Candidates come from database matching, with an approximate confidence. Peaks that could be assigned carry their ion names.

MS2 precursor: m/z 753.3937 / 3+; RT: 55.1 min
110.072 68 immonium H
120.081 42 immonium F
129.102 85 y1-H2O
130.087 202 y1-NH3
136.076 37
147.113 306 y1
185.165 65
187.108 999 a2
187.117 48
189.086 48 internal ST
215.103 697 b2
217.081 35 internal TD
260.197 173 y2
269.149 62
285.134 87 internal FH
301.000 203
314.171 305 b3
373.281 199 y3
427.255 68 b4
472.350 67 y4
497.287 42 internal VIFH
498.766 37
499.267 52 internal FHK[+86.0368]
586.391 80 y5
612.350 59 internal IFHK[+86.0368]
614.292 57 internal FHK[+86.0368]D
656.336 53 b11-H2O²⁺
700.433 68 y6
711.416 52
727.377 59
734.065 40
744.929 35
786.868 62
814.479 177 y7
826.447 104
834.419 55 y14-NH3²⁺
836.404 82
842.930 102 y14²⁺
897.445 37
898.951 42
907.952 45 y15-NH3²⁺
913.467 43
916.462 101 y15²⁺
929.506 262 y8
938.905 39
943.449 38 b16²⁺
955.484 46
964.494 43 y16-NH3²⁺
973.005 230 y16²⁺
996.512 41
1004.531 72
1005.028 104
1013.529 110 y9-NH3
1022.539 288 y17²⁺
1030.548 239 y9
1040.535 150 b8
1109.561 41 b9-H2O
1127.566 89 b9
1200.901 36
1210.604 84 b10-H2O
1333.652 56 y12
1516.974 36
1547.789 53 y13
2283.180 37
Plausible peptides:
1. DVVIFHK[+86.0368]DSTTDNNNVLIK - very likely
Molecular formula: C99H160N26O34; Backbone bonds with an ion: 17 of 18; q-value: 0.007; Source protein: Allergen Cr-PI-like (LOC113202645, A0A9C6U112); Protein positions: 447-465

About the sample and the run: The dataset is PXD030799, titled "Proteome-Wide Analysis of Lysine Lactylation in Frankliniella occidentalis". Origin (species): Frankliniella sp. BIOUG14947-G11. Sample details: material: whole insect; extract: anti-lactyllysine immunoaffinity enrichment. Proteins were cut into peptides with trypsin. The instrument was Q Exactive HF, and the fragmentation method was HCD.